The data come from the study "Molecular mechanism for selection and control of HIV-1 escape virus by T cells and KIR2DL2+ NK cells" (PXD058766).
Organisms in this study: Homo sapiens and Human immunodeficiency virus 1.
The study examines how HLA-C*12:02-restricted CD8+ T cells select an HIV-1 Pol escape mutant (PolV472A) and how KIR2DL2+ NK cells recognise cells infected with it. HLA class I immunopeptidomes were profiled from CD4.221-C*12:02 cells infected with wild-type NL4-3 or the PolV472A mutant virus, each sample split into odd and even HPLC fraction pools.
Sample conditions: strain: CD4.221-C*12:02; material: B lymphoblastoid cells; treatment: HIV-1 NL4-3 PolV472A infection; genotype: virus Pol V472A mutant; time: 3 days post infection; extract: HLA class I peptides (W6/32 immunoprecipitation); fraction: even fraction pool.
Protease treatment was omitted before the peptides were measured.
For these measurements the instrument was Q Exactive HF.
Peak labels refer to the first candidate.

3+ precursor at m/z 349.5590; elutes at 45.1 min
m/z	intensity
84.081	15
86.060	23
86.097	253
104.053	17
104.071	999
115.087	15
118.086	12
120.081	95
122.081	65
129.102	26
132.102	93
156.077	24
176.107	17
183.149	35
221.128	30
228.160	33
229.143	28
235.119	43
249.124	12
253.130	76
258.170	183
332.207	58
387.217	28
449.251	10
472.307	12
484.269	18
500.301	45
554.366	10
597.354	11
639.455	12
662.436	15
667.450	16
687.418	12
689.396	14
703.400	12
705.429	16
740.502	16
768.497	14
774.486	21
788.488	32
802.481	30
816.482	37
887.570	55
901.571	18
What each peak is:
132.102 → y1 +L
249.124 → b2 +FT
705.429 → b6
802.481 → b7 +P
687.418 → b6-H2O
221.128 → a2
774.486 → a7
84.081 → imm K-NH3
86.097 → imm L/I
120.081 → imm F
Match: FTKSKLPIL [very strong]
Chemical formula: C51H87N11O12 | Theoretical neutral mass: 1045.6536 Da | Mass error: +1.5 ppm | Matched intensity: 22% | From protein: RalBP1-associated Eps domain-containing protein 1 (REPS1, Q96D71) | Observed mass: 1045.655 Da | Order taken from the database: F1-T2, K3-L6